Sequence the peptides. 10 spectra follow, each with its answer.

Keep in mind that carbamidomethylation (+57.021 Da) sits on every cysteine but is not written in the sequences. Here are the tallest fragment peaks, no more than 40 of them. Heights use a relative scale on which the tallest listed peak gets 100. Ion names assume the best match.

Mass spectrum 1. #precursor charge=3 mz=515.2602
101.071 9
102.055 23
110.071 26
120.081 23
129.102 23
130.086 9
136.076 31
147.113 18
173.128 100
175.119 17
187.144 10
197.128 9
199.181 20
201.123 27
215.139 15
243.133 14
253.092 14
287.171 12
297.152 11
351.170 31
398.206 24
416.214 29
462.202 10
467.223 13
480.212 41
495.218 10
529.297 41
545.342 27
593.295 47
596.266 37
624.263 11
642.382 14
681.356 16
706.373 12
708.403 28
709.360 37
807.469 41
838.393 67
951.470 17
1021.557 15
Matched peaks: {"147.113": "y1 +K", "351.170": "y3 +GM[+15.9949]", "480.212": "y4 +E", "593.295": "y5 +I", "297.152": "y5++", "706.373": "y6 +I", "215.139": "b2 +TL", "467.223": "b4 +HD", "596.266": "b5 +E", "838.393": "b7 +LE", "951.470": "b8 +I", "129.102": "y1-H2O", "130.086": "y1-NH3", "287.171": "y3-CH4SO", "416.214": "y4-CH4SO", "462.202": "y4-H2O", "529.297": "y5-CH4SO", "642.382": "y6-CH4SO", "197.128": "b2-H2O", "187.144": "a2", "243.133": "int(EL)", "253.092": "int(HD)", "495.218": "int(LHDE)", "102.055": "imm. E", "110.071": "imm. H"}
Candidates, best first: {"TLHDELEIIEGM[+15.9949]K": 0.99}
Intensity explained: 57% | Protein: 60 kDa heat shock protein, mitochondrial (hspd1, Q803B0) | Protein's organism: Danio rerio

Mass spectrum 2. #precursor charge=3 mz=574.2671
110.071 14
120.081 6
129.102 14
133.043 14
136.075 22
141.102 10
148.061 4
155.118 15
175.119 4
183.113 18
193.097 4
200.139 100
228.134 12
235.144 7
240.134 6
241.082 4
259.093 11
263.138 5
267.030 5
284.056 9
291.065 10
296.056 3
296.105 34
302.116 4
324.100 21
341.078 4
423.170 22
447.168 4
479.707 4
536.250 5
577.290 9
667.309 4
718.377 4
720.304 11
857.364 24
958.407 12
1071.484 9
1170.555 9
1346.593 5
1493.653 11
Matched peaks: {"148.061": "y1 +E", "720.304": "y6", "857.364": "y7 +H", "958.407": "y8 +T", "479.707": "y8++", "1071.484": "y9 +I", "536.250": "y9++", "1170.555": "y10 +V", "667.309": "y11++ +Y", "1493.653": "y12 +C", "228.134": "b2 +NI", "259.093": "y2-H2O", "200.139": "a2", "235.144": "int(YV-CO)", "263.138": "int(YV)", "296.105": "int(CY-CO)", "324.100": "int(CY)", "423.170": "int(CYV)", "110.071": "imm. H", "133.043": "imm. C(cam)", "136.075": "imm. Y"}
Candidates, best first: {"NICYVITHGEEKEE": 0.99}
Intensity explained: 72%

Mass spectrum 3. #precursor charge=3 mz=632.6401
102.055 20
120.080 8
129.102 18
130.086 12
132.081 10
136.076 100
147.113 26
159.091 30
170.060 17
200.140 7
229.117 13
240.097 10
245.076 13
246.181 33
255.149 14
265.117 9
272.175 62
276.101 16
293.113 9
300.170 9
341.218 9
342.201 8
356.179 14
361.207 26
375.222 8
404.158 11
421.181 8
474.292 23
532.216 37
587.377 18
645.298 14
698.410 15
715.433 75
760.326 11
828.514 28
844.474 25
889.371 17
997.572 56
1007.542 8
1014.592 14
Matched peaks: {"147.113": "y1 +K", "246.181": "y2 +V", "361.207": "y3 +D", "474.292": "y4 +L", "587.377": "y5 +L", "715.433": "y6 +Q", "844.474": "y7 +E", "1007.542": "y8 +Y", "276.101": "b2 +M[+15.9949]Q", "404.158": "b3 +Q", "532.216": "b4 +Q", "645.298": "b5 +L", "760.326": "b6 +D", "889.371": "b7 +E", "129.102": "y1-H2O", "130.086": "y1-NH3", "698.410": "y6-NH3", "229.117": "int(LD)", "245.076": "int(DE)", "265.117": "int(EY-CO)", "293.113": "int(EY)", "342.201": "int(LLD)", "102.055": "imm. E", "136.076": "imm. Y"}
Candidates, best first: {"M[+15.9949]QQQLDEYEQLLDVK": 0.99}
Intensity explained: 65% | Protein: Lamin-B1 isoform X1 (lmnb1, A0AC58GIK1) | Protein's organism: Danio rerio

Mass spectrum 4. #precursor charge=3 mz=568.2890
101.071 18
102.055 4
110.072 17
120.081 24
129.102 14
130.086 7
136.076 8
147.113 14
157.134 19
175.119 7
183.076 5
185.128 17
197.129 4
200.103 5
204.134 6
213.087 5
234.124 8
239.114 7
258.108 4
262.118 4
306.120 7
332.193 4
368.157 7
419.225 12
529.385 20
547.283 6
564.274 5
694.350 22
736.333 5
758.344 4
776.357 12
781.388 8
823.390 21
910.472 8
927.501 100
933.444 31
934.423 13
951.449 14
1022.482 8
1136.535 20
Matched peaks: {"147.113": "y1 +K", "927.501": "y8", "239.114": "b2 +HT", "368.157": "b3 +E", "564.274": "b5 +PV", "776.357": "b7 +PD", "129.102": "y1-H2O", "130.086": "y1-NH3", "910.472": "y8-NH3", "758.344": "b7-H2O", "101.071": "imm. Q", "102.055": "imm. E", "110.072": "imm. H"}
Candidates, best first: {"HTEPVPDPRAVNQDK": 0.90}
Intensity explained: 42% | Protein: Calcium-transporting ATPase (atp2a1l, A0A2R8RK22) | Protein's organism: Danio rerio

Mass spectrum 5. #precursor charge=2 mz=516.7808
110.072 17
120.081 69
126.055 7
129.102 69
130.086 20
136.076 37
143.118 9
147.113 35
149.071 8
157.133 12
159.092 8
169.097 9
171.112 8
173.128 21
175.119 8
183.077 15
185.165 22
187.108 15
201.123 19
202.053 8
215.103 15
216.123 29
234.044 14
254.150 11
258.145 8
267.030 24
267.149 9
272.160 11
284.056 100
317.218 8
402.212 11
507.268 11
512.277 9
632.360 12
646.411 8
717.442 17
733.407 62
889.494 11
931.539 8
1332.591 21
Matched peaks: {"147.113": "y1 +K", "317.218": "y3 +AV", "632.360": "y6 +SLD", "733.407": "y7 +T", "889.494": "y9 +GV", "129.102": "y1-H2O", "130.086": "y1-NH3", "183.077": "b2-H2O", "272.160": "a3", "258.145": "int(GVT)"}
Candidates, best first: {"[+42.0106]-TGVTSLDAVK": 0.99}
Intensity explained: 31% | Protein: Tropomyosin alpha-1 chain (tpm4a, A0A8M6Z3C6) | Protein's organism: Danio rerio

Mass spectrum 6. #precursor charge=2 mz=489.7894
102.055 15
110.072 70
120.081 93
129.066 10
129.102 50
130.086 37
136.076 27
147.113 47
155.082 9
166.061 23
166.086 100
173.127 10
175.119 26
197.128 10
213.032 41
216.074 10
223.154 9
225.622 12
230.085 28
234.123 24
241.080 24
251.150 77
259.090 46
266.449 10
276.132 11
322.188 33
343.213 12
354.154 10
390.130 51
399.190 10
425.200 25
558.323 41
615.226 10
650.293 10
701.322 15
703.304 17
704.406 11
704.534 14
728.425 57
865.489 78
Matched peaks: {"147.113": "y1 +K", "558.323": "y6", "728.425": "y8 +AV", "865.489": "y9 +H", "251.150": "b2 +LH", "322.188": "b3 +A", "129.102": "y1-H2O", "130.086": "y1-NH3", "223.154": "a2", "110.072": "imm. H"}
Candidates, best first: {"LHAVPIGGSK": 0.99}
Intensity explained: 41% | Protein: Plectin (pleca, A0A8M9P1W1) | Protein's organism: Danio rerio

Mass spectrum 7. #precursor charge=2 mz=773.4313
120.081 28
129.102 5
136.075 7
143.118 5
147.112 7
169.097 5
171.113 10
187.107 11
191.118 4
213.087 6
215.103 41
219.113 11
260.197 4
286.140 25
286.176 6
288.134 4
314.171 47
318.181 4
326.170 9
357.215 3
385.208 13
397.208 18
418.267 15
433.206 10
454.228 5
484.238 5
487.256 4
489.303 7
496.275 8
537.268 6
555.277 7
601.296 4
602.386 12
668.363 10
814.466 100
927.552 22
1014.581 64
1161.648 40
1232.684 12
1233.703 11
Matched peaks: {"147.112": "y1 +K", "260.197": "y2 +L", "418.267": "y4 +SA", "489.303": "y5 +A", "602.386": "y6 +L", "814.466": "y8 +PD", "927.552": "y9 +L", "1014.581": "y10 +S", "1161.648": "y11 +F", "1232.684": "y12 +A", "215.103": "b2 +VD", "314.171": "b3 +V", "385.208": "b4 +A", "129.102": "y1-H2O", "601.296": "b6-H2O", "187.107": "a2", "286.176": "a3", "357.215": "a4", "143.118": "int(VA-CO)", "171.113": "int(VA)", "191.118": "int(AF-CO)", "213.087": "int(PD)", "219.113": "int(AF)", "286.140": "int(DVA)", "318.181": "int(VAF)", "326.170": "int(LPD)", "397.208": "int(PDLA)", "433.206": "int(DVAF)", "484.238": "int(PDLAS)", "555.277": "int(PDLASA)", "120.081": "imm. F"}
Candidates, best first: {"VDVAFSLPDLASALK": 0.99}
Intensity explained: 91% | Protein: Notochord granular surface (ngs, B3DI58) | Protein's organism: Danio rerio

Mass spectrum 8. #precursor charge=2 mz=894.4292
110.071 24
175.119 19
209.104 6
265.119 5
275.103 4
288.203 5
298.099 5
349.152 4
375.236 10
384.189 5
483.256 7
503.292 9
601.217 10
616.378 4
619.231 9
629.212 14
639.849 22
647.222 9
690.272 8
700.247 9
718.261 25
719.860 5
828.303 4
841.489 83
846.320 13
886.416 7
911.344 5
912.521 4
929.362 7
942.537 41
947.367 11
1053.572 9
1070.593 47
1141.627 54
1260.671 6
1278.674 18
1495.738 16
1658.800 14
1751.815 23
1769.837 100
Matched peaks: {"175.119": "y1 +R", "288.203": "y2 +I", "375.236": "y3 +S", "503.292": "y4 +Q", "616.378": "y5 +I", "841.489": "y7 +PQ", "942.537": "y8 +T", "1070.593": "y9 +Q", "1141.627": "y10 +A", "639.849": "y11++ +H", "719.860": "y12++ +C", "1495.738": "y13 +G", "1658.800": "y14 +Y", "647.222": "b5", "718.261": "b6 +A", "846.320": "b7 +Q", "947.367": "b8 +T", "1053.572": "y9-NH3", "1260.671": "y11-H2O", "275.103": "b2-H2O", "629.212": "b5-H2O", "700.247": "b6-H2O", "828.303": "b7-H2O", "929.362": "b8-H2O", "265.119": "a2", "619.231": "a5", "209.104": "int(HA)", "298.099": "int(CH)", "110.071": "imm. H"}
Candidates, best first: {"EYGCHAQTPQIQSIR": 0.99}
Intensity explained: 72% | Protein: Crystallin, beta A1b (cryba1b, Q6DGY4) | Protein's organism: Danio rerio

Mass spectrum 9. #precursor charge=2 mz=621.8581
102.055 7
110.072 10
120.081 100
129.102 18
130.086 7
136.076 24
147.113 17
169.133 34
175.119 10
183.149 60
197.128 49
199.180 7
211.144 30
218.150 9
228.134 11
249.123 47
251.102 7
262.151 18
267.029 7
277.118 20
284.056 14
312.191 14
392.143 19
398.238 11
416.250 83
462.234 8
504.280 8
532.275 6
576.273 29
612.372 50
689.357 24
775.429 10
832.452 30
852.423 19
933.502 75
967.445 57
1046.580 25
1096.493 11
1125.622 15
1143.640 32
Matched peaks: {"147.113": "y1 +K", "218.150": "y2 +A", "416.250": "y4 +PT", "612.372": "y6 +PV", "775.429": "y7 +Y", "832.452": "y8 +G", "933.502": "y9 +T", "1046.580": "y10 +I", "1143.640": "y11 +P", "197.128": "b2 +VP", "129.102": "y1-H2O", "130.086": "y1-NH3", "398.238": "y4-H2O", "1125.622": "y11-H2O", "169.133": "a2", "183.149": "int(PI-CO)", "211.144": "int(PI)", "312.191": "int(PIT)", "532.275": "int(PITGY)", "136.076": "imm. Y"}
Candidates, best first: {"VPITGYPVPTAK": 0.99}
Intensity explained: 58% | Protein: Titin isoform X1 (ttn.2, A0AC58GHF7) | Protein's organism: Danio rerio

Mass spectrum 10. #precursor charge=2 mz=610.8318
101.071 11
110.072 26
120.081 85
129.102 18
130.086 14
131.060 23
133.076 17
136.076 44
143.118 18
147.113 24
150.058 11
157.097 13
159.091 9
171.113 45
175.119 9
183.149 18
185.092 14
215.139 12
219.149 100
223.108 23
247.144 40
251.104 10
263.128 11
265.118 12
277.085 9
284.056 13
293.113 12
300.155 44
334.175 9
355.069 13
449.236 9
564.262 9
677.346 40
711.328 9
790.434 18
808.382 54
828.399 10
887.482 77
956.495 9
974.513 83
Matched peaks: {"147.113": "y1 +K", "677.346": "y6", "790.434": "y7 +I", "887.482": "y8 +P", "974.513": "y9 +S", "247.144": "b2 +FV", "334.175": "b3 +S", "129.102": "y1-H2O", "130.086": "y1-NH3", "219.149": "a2", "157.097": "int(SP-CO)", "185.092": "int(SP)", "101.071": "imm. Q", "120.081": "imm. F"}
Candidates, best first: {"FVSPISDQTVK": 0.99}
Intensity explained: 53% | Protein: Titin isoform X1 (ttn.2, A0AC58GHF7) | Protein's organism: Danio rerio

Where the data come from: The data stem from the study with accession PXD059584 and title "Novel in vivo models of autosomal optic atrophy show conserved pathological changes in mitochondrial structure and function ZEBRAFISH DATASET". In terms of species, the sample is from Danio rerio. Proteolysis was carried out with trypsin. Spectrometer: Q Exactive. Where isotope peaks gave a fragment's charge, it was converted to its singly charged m/z.